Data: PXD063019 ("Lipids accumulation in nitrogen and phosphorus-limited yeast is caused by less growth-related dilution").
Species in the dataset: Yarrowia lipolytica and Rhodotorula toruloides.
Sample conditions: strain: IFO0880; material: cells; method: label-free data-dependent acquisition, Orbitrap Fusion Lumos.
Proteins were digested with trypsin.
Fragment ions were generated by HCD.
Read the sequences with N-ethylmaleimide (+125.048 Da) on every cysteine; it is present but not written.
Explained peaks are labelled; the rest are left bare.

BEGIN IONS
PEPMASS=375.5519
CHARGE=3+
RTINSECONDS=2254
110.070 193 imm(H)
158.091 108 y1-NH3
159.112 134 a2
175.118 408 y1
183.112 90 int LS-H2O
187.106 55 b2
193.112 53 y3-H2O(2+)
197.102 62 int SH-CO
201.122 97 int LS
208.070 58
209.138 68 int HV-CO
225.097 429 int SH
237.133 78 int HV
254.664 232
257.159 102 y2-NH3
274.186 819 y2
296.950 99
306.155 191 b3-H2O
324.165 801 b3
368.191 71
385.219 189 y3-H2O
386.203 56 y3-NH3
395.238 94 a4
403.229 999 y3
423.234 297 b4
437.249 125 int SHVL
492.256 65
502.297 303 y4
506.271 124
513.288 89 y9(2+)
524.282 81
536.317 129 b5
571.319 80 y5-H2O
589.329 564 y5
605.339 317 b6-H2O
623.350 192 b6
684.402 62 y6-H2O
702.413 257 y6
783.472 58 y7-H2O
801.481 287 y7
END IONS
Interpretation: VSHVLSVEVR 0.99
Modifications: none
Precursor error: -1.0 ppm
Matched intensity: 91%
Measured neutral mass: 1123.634 Da
Residues the ladder does not order: none